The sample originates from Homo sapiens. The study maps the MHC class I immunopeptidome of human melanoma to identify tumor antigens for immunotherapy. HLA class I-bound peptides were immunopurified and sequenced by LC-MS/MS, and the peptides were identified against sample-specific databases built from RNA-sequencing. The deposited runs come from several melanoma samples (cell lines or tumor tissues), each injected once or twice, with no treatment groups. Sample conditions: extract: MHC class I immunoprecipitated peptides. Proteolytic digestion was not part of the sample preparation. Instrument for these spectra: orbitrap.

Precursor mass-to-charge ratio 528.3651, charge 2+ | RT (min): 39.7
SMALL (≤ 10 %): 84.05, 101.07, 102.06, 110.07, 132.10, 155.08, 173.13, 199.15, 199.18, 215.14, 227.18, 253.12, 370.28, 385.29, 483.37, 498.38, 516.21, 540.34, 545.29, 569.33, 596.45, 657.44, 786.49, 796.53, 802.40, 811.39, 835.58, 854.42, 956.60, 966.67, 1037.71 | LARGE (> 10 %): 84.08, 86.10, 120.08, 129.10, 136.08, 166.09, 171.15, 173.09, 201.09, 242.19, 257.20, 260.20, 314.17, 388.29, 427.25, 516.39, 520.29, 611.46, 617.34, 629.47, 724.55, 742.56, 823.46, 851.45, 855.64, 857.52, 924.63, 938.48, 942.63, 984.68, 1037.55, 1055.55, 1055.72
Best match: AEILLKKKI
ID confidence: 0.99
Other contenders: none found
Mods: none | Formula: C50H94N12O12 | Bond coverage: 8 of 8 | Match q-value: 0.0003 | Taxon: Homo sapiens | Precursor neutral mass: 1054.716 Da
Explained peaks:
immonium E-H2O	84.05
immonium K-NH3	84.08
immonium L/I	86.10
immonium E	102.06
y1	132.10
a2	173.09
int(IL-CO)	199.18
b2	201.09
int(IL)	227.18
y2-H2O	242.19
int(KK)	257.20
y2	260.20
b3	314.17
y3-H2O	370.28
int(KKK)	385.29
y3	388.29
b4	427.25
int(LLKK)	483.37
y4-H2O	498.38
y4	516.39
b5	540.34
y5	629.47
y6	742.56
b7	796.53
y7	855.64
b8	924.63
y8-H2O	966.67
y8	984.68
parent	1055.72